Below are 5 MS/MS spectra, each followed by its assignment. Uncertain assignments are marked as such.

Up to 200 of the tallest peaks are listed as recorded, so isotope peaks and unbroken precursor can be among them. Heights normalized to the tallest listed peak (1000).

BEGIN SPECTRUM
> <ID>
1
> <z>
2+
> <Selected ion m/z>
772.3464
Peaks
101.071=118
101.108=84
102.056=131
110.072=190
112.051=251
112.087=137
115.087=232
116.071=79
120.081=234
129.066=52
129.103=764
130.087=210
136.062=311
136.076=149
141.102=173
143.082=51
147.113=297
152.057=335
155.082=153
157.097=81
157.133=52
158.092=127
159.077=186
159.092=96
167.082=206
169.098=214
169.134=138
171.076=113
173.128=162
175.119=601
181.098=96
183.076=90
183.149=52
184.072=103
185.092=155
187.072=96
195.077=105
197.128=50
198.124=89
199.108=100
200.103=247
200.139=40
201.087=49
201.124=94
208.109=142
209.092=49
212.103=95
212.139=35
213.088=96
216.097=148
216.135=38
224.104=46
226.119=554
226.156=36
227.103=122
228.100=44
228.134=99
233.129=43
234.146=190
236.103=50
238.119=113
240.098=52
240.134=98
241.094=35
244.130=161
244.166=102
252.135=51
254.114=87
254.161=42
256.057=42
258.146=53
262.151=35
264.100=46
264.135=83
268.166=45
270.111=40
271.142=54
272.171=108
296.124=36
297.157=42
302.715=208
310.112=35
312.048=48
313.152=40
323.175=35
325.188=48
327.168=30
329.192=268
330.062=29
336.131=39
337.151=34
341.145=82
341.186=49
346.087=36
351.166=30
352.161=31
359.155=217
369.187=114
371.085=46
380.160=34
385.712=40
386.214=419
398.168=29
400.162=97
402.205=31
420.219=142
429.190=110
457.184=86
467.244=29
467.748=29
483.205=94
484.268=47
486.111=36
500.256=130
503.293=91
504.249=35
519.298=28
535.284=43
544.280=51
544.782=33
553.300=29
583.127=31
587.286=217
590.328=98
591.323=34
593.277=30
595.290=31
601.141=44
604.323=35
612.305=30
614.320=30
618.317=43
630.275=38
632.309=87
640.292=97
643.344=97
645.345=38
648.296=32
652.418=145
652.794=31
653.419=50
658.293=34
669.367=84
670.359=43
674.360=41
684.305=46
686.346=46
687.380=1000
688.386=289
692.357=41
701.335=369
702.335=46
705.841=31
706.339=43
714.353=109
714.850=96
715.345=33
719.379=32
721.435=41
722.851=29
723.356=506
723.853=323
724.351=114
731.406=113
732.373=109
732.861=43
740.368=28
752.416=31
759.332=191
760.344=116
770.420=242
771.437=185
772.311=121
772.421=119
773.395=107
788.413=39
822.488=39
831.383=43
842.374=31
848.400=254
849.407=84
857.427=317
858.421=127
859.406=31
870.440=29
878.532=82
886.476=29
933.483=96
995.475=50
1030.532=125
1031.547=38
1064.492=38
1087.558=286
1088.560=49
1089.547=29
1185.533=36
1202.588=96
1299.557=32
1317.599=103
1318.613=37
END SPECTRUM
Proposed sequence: KDDGPYT[+79.9663]PGLSASR, 0.99
Modified residues: phosphorylation on T7
Error: +4.3 ppm
Ion assignments: 175.119 [y1], 262.151 [y2], 420.219 [y4], 590.328 [y6], 687.380 [y7], 1185.533 [y11], 593.277 [y11++], 244.130 [b2], 359.155 [b3], 158.092 [y1-NH3], 402.205 [y4-H2O], 669.367 [y7-H2O], 670.359 [y7-NH3], 770.420 [y8-H3PO4], 385.712 [y8-H3PO4++], 933.483 [y9-H3PO4], 467.244 [y9-H3PO4++], 1030.532 [y10-H3PO4], 1087.558 [y11-H3PO4], 544.280 [y11-H3PO4++], 1202.588 [y12-H3PO4], 1317.599 [y13-H3PO4], 226.119 [b2-H2O], 227.103 [b2-NH3], 341.145 [b3-H2O], 398.168 [b4-H2O], 658.293 [b6-H2O], 759.332 [b7-H3PO4], 101.108 [a1], 216.135 [a2], 723.356 [p-H3PO4++], 240.134 [int(GLS-H2O)], 258.146 [int(GLS)], 268.166 [int(PGL)], 270.111 [int(DGP)], 112.087 [immonium R-NH3], 136.076 [immonium Y], 467.748 [y9-H3PO4++ isotope], 544.782 [y11-H3PO4++ isotope], 688.386 [y7 isotope], 723.853 [p-H3PO4++ isotope], 724.351 [p-H3PO4++ 2nd isotope], 1088.560 [y11-H3PO4 isotope], 1318.613 [y13-H3PO4 isotope]

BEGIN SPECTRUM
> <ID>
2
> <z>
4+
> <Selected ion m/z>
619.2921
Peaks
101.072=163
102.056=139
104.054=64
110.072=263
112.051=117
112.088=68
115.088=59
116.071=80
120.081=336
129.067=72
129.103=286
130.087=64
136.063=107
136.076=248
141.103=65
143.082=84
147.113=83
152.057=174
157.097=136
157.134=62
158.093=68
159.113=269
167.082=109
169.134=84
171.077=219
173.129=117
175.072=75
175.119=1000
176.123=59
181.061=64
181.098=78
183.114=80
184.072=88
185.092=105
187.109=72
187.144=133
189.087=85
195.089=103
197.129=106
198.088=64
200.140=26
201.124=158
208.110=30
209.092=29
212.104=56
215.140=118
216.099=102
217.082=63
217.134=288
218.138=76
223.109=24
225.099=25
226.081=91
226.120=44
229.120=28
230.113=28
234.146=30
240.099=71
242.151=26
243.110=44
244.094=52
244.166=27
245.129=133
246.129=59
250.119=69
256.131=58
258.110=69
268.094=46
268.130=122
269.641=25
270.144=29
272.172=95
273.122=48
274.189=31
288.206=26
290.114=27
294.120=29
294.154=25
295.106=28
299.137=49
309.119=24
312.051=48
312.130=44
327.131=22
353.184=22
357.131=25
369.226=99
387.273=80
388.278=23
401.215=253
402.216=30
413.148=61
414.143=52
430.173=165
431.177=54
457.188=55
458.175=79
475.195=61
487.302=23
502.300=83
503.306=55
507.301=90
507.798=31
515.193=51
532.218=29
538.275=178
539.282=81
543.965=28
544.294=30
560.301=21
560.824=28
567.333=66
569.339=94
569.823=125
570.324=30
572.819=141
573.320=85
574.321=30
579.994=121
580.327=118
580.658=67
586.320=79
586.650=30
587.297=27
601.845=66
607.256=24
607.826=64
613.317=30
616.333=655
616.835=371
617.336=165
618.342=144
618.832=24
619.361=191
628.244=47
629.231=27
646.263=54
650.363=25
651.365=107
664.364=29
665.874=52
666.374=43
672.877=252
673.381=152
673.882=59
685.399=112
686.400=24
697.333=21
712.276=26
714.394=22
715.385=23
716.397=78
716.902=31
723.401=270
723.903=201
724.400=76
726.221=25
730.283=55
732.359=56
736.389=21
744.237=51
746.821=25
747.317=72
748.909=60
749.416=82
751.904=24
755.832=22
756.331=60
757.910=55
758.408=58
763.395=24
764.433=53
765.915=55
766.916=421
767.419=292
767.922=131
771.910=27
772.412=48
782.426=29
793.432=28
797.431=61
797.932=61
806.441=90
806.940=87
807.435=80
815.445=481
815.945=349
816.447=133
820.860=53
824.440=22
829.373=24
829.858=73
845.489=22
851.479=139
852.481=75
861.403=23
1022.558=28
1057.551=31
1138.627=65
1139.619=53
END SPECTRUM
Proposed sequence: QNS[+79.9663]YGNTPSTISMTARPTPSKR, 0.80; or QNSYGNT[+79.9663]PSTISMTARPTPSKR, 0.15
The doubt is over which residue is modified.
Ion assignments, assuming the first: 175.119 [y1], 487.302 [y4], 685.399 [y6], 507.301 [y9++], 572.819 [y10++], 616.333 [y11++], 672.877 [y12++], 723.401 [y13++], 766.916 [y14++], 815.445 [y15++], 543.965 [y15+++], 243.110 [b2], 744.237 [b6], 158.093 [y1-NH3], 607.826 [y11-NH3++], 664.364 [y12-NH3++], 714.394 [y13-H2O++], 757.910 [y14-H2O++], 758.408 [y14-NH3++], 806.441 [y15-H2O++], 225.099 [b2-H2O], 226.081 [b2-NH3], 312.130 [b3-H3PO4], 475.195 [b4-H3PO4], 532.218 [b5-H3PO4], 646.263 [b6-H3PO4], 726.221 [b6-H2O], 101.072 [a1], 273.122 [int(GNT)], 104.054 [immonium M], 112.088 [immonium R-NH3], 136.076 [immonium Y], 176.123 [y1 isotope], 507.798 [y9++ isotope], 573.320 [y10++ isotope], 616.835 [y11++ isotope], 617.336 [y11++ 2nd isotope], 673.381 [y12++ isotope], 673.882 [y12++ 2nd isotope], 686.400 [y6 isotope], 723.903 [y13++ isotope], 724.400 [y13++ 2nd isotope], 767.419 [y14++ isotope], 767.922 [y14++ 2nd isotope], 806.940 [y15-H2O++ isotope], 807.435 [y15-H2O++ 2nd isotope], 815.945 [y15++ isotope], 816.447 [y15++ 2nd isotope]

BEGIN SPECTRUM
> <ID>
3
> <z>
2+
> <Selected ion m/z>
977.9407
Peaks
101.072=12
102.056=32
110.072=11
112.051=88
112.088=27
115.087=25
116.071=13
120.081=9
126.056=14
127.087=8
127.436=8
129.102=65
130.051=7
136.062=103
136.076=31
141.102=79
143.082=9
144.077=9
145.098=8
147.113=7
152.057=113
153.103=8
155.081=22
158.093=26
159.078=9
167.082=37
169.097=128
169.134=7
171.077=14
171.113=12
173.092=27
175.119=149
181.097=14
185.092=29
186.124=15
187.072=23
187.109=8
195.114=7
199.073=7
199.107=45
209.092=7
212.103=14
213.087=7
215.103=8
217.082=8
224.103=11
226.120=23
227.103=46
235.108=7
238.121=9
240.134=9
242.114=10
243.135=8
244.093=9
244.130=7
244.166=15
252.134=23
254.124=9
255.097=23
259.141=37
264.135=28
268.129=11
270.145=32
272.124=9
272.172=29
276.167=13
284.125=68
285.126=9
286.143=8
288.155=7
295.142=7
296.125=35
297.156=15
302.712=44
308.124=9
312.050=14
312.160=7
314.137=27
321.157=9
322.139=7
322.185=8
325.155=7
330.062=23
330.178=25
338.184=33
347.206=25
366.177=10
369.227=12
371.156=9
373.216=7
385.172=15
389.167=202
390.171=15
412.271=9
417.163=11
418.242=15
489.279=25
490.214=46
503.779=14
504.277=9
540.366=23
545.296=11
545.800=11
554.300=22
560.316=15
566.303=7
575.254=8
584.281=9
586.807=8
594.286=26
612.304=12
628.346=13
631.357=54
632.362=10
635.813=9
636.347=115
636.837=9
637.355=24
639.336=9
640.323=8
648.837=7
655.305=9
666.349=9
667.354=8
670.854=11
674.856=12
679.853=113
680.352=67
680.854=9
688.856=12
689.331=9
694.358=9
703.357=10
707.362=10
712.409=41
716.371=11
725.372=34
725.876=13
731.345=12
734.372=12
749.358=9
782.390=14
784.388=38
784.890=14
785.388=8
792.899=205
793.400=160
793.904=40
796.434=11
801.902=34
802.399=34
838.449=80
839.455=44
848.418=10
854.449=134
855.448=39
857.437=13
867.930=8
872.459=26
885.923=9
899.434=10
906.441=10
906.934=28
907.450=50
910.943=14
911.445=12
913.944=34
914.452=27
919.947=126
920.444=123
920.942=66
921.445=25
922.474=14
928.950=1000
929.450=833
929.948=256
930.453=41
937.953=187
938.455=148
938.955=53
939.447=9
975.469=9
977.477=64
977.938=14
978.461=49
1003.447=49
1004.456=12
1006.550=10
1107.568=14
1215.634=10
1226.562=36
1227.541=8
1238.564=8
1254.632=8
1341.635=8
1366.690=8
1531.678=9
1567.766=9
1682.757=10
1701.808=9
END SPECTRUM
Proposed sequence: [+42.0106]-TEPESFNRPGS[+79.9663]AAAAATR, 0.98
Modified residues: acetylation on the N-terminus and phosphorylation on S11
Error: +4.4 ppm
Ion assignments: 175.119 [y1], 276.167 [y2], 347.206 [y3], 418.242 [y4], 489.279 [y5], 560.316 [y6], 631.357 [y7], 1682.757 [y16], 1003.447 [b8], 158.093 [y1-NH3], 259.141 [y2-NH3], 330.178 [y3-NH3], 854.449 [y10-H3PO4], 679.853 [y14-H3PO4++], 792.899 [y16-H3PO4++], 255.097 [b2-H2O], 116.071 [a1], 928.950 [p-H3PO4++], 977.938 [p++], 115.087 [int(AA-CO)], 127.087 [int(PG-CO)], 143.082 [int(AA)], 145.098 [int(AT-CO)], 155.081 [int(PG)], 173.092 [int(AT)], 199.073 [int(ES-H2O)], 199.107 [int(EP-CO)], 209.092 [int(EP-H2O)], 217.082 [int(ES)], 226.120 [int(AAT-H2O)], 227.103 [int(EP)], 235.108 [int(SF)], 244.130 [int(AAT)], 296.125 [int(PES-H2O)], 314.137 [int(PES)], 731.345 [int(PESFNR)], 102.056 [immonium E], 112.088 [immonium R-NH3], 120.081 [immonium F], 632.362 [y7 isotope], 680.352 [y14-H3PO4++ isotope], 680.854 [y14-H3PO4++ 2nd isotope], 793.400 [y16-H3PO4++ isotope], 793.904 [y16-H3PO4++ 2nd isotope], 855.448 [y10-H3PO4 isotope], 929.450 [p-H3PO4++ isotope], 929.948 [p-H3PO4++ 2nd isotope], 930.453 [p-H3PO4++ 3rd isotope], 1004.456 [b8 isotope]

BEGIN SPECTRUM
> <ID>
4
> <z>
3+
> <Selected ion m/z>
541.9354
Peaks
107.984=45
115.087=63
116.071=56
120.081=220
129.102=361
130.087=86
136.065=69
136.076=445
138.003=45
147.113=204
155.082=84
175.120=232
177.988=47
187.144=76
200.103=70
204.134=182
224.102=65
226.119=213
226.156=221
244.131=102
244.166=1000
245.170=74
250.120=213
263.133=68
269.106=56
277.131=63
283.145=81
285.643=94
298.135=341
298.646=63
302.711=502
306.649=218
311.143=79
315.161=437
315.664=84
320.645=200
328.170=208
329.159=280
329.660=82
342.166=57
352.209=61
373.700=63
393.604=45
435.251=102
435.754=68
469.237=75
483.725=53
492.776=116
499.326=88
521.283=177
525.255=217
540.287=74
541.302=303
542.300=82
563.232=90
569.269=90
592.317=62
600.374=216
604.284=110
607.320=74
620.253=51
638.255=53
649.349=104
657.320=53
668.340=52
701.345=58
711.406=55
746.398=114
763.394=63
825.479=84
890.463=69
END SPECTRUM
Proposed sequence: NYRTS[+79.9663]PPQTAALPK, 0.85; or NYRT[+79.9663]SPPQTAALPK, 0.05
The doubt is over which residue is modified.
Modified residues: phosphorylation on S5
Error: +1.6 ppm
Ion assignments, assuming the first: 147.113 [y1], 244.166 [y2], 499.326 [y5], 600.374 [y6], 825.479 [y8], 563.232 [b9++], 129.102 [y1-H2O], 130.087 [y1-NH3], 226.156 [y2-H2O], 711.406 [y7-NH3], 604.284 [b5-H3PO4], 701.345 [b6-H3PO4], 250.120 [a2], 226.119 [int(TAA-H2O)], 244.131 [int(TAA)], 136.076 [immonium Y], 245.170 [y2 isotope]

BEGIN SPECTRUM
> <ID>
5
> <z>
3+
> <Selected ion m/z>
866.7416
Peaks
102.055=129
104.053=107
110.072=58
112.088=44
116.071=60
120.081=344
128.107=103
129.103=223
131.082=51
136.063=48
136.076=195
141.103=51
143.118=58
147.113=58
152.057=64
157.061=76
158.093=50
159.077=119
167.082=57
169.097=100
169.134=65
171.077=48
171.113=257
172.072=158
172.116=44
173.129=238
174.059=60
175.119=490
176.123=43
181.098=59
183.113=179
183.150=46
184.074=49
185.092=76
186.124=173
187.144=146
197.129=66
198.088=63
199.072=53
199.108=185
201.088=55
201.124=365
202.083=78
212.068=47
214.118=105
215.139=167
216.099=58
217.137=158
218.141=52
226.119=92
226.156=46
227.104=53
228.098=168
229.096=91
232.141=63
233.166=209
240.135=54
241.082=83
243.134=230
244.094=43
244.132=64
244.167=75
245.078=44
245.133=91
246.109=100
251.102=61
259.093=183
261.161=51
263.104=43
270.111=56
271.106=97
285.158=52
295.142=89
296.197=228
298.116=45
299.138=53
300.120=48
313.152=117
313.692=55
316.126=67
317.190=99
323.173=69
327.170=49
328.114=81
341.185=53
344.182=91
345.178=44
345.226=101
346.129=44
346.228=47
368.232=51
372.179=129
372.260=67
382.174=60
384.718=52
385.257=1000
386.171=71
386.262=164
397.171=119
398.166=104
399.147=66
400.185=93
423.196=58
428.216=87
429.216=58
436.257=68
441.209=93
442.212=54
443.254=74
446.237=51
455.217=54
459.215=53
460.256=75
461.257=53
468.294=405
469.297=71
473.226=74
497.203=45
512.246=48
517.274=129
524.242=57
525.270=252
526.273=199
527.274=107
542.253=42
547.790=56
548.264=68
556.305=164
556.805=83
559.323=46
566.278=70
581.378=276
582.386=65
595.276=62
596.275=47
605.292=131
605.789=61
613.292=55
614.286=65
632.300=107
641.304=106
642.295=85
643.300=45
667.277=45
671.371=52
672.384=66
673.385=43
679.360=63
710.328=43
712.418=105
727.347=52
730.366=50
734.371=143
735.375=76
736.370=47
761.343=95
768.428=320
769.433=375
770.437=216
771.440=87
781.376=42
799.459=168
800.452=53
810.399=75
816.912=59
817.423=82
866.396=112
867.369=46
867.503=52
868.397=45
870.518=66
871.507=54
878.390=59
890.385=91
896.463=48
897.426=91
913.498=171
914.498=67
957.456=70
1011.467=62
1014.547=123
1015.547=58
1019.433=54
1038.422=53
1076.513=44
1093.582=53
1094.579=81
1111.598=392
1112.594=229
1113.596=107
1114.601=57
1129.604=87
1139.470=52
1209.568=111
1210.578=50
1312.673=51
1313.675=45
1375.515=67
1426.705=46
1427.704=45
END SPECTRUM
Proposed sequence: VTIEESASSAVNGGSPTNSMLT[+79.9663]PIR, 0.90
Modified residues: phosphorylation on T22
Error: -0.6 ppm
Ion assignments: 175.119 [y1], 385.257 [y3], 566.278 [y4], 679.360 [y5], 810.399 [y6], 897.426 [y7], 1011.467 [y8], 1209.568 [y10], 605.292 [y10++], 201.124 [b2], 443.254 [b4], 730.366 [b7], 158.093 [y1-NH3], 368.232 [y3-NH3], 468.294 [y4-H3PO4], 548.264 [y4-H2O], 581.378 [y5-H3PO4], 712.418 [y6-H3PO4], 799.459 [y7-H3PO4], 913.498 [y8-H3PO4], 1014.547 [y9-H3PO4], 1111.598 [y10-H3PO4], 556.305 [y10-H3PO4++], 1312.673 [y13-H3PO4], 1426.705 [y14-H3PO4], 183.113 [b2-H2O], 296.197 [b3-H2O], 641.304 [b6-H2O], 957.456 [b10-H2O], 173.129 [a2], 184.074 [int(GGS-H2O)], 202.083 [int(GGS)], 228.098 [int(SAS-H2O)], 229.096 [int(NGG)], 246.109 [int(SAS)], 285.158 [int(AVN)], 295.142 [int(PTN-H2O)], 299.138 [int(GGSP)], 313.152 [int(PTN)], 316.126 [int(NGGS)], 344.182 [int(TIE)], 345.178 [int(SSAV)], 372.179 [int(IEE)], 400.185 [int(SPTN)], 473.226 [int(TIEE)], 102.055 [immonium E], 104.053 [immonium M], 112.088 [immonium R-NH3], 176.123 [y1 isotope], 386.262 [y3 isotope], 469.297 [y4-H3PO4 isotope], 556.805 [y10-H3PO4++ isotope], 582.386 [y5-H3PO4 isotope], 605.789 [y10++ isotope], 914.498 [y8-H3PO4 isotope], 1015.547 [y9-H3PO4 isotope], 1112.594 [y10-H3PO4 isotope], 1113.596 [y10-H3PO4 2nd isotope], 1114.601 [y10-H3PO4 3rd isotope], 1210.578 [y10 isotope], 1313.675 [y13-H3PO4 isotope], 1427.704 [y14-H3PO4 isotope]

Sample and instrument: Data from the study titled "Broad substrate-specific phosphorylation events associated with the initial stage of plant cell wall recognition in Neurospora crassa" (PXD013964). The sample comes from Neurospora crassa. Cleaved with trypsin. Instrument used: Q Exactive.